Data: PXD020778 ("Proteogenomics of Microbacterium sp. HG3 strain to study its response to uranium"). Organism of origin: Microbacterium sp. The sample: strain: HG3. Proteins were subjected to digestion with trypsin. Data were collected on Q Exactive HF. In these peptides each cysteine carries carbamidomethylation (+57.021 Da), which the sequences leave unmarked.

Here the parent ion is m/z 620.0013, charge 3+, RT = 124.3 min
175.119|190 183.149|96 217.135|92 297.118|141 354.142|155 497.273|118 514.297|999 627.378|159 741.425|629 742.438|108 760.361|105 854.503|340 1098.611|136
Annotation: 175.119 = y1, 514.297 = y4, 627.378 = y5, 741.425 = y6, 854.503 = y7, 760.361 = b7, 497.273 = y4-NH3, 297.118 = b3-H2O, 354.142 = b4-H2O
Peptide call: EGQGFIQLMLNLPLER
P(correct): 90%
Formula: C83H136N22O24S
Precursor error: +0.1 ppm
Explained intensity: 87%
Bonds covered: 6 of 15
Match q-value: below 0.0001